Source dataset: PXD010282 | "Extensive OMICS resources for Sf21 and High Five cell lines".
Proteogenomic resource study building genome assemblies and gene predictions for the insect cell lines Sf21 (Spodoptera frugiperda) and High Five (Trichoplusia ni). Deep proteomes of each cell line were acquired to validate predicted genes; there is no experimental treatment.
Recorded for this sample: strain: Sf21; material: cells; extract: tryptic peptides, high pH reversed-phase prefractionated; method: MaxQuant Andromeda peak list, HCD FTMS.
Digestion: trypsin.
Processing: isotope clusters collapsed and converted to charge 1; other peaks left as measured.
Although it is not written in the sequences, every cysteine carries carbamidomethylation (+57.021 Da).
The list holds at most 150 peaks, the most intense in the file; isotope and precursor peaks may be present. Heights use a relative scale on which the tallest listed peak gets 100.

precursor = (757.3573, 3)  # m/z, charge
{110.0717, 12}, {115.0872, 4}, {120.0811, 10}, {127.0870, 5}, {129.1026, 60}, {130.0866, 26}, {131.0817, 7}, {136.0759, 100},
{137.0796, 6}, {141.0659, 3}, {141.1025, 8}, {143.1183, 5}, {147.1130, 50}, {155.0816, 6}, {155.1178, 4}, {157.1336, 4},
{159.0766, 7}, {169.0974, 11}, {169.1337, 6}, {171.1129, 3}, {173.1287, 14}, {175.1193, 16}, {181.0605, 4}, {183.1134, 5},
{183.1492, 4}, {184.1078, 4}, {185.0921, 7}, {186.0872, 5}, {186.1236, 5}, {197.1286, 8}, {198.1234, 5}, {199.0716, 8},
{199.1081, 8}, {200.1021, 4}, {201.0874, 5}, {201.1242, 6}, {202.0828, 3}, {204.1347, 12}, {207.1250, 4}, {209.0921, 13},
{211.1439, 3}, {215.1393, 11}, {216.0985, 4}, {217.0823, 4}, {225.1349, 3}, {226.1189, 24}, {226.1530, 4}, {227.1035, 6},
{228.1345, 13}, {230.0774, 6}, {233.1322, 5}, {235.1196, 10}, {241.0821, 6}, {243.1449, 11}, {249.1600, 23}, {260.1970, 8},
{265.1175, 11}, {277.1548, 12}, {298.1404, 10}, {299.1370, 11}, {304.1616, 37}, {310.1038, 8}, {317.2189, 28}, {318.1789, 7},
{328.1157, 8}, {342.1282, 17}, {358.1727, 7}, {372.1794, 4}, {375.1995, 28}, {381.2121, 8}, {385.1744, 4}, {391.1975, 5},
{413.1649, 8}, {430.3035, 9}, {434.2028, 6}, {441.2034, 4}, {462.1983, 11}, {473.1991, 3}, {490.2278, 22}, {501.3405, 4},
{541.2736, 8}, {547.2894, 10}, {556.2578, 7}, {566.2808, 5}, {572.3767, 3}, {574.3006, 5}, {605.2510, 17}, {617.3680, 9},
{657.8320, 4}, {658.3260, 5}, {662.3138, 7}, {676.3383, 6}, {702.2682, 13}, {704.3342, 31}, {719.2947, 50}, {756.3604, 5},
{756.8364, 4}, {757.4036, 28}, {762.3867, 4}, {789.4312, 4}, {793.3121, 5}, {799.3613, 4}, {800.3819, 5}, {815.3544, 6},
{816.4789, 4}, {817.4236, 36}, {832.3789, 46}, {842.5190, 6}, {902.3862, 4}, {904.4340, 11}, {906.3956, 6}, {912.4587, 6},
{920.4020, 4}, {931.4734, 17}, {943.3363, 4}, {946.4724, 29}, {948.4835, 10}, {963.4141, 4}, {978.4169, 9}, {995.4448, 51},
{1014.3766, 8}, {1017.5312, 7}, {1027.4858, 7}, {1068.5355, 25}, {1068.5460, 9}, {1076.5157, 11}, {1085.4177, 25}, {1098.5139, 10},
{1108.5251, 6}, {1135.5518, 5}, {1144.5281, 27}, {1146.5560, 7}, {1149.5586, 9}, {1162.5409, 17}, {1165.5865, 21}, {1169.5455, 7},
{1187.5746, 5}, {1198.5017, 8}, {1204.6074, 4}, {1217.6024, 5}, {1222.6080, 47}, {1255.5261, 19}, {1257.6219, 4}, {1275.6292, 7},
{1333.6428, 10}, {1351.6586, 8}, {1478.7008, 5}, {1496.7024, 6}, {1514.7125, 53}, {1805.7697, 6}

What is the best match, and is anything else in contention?
NKPSNYLEESIYLNDDGNGK
Assignment confidence: near certain
Other contenders: none

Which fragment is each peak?
136.0759 [immonium Y] | 129.1026 [y1-H2O] | 995.4448 [y9] | 719.2947 [y7] | 147.1130 [y1] | 832.3789 [y8] | 817.4236 [b7] | 704.3342 [b6] | 946.4724 [b8] | 375.1995 [y4] | 1144.5281 [b10-H2O] | 130.0866 [y1-NH3] | 226.1189 [b2-NH3] | 249.1600 [int YL-CO] | 490.2278 [y5] | 605.2510 [y6] | 1162.5409 [b10] | 173.1287 [int SI-CO] | 702.2682 [y7-NH3] | 228.1345 [int LN] | 277.1548 [int YL] | 204.1347 [y2] | 462.1983 [int PSNY] | 299.1370 [int PSN] | 243.1449 [b2] | 978.4169 [y9-NH3] | 199.0716 [int ES-H2O] | 541.2736 [b5] | 185.0921 [int PS] | 318.1789 [y3] | 1275.6292 [b11] | 358.1727 [y4-NH3] | 1108.5251 [y10] | 201.1242 [int SI] | 137.0796 [immonium Y M+1] | 230.0774 [int ND] | 815.3544 [y8-NH3] | 676.3383 [a6] | 186.1236 [y2-H2O] | 800.3819 [b7-NH3] | 391.1975 [int NYL] | 183.1134 [int SI-H2O] | 372.1794 [int LEE] | 789.4312 [a7] | 1257.6219 [b11-H2O] | 217.0823 [int ES] | 202.0828 [int SN] | 473.1991 [y5-NH3] | 225.1349 [b2-H2O]

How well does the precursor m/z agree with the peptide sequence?
The theoretical m/z is 757.3572, which gives an error of +0.1 ppm.

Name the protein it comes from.
SFRICE_023454 (SFRICE_023454, A0A2H1VXP1, Spodoptera frugiperda), residues 1825 to 1844; number of other genes with the same peptide: 1.

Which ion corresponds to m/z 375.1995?
The ion y4 gives the peak at m/z 375.1995; it corresponds to the last 4 residues (GNGK), charge 1+.